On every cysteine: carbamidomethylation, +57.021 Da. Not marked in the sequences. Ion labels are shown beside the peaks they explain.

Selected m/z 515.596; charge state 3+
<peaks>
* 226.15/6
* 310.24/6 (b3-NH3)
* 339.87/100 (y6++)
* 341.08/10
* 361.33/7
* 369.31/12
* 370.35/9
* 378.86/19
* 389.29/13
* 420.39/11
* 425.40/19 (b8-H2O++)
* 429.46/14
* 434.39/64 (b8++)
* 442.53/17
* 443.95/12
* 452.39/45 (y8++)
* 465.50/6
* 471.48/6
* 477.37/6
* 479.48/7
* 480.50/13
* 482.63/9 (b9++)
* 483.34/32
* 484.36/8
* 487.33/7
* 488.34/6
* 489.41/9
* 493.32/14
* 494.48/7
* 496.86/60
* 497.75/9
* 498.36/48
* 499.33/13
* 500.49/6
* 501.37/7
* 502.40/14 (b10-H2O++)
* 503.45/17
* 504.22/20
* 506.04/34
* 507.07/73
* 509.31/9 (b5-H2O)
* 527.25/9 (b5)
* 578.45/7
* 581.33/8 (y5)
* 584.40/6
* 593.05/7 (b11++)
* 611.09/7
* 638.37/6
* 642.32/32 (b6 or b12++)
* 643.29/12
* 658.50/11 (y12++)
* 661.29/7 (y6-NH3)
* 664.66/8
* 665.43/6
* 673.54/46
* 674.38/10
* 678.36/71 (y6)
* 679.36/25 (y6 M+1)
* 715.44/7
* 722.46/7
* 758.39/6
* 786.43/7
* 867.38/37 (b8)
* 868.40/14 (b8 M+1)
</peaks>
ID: KTPAEDPQPGYVSR (confidence 99%)
Mods: none
Formula: C67H105N19O23
Calculated mass: 1543.7631 Da
Share of listed intensity explained: 42%
Cleavages seen: 6 of 13
Neutral mass: 1543.766 Da
Order taken from the database: K1-T2, P3-E5, P7-Q8, G10-Y11, V12-R14

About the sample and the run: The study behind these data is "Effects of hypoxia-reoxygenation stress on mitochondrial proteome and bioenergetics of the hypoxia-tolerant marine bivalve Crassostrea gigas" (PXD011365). The sample was taken from Magallana gigas. Recorded for this sample: material: gill mitochondria; extract: phosphoprotein-enriched mitochondrial proteins. Digestion: trypsin. Fragment tolerance: 0.5 m/z.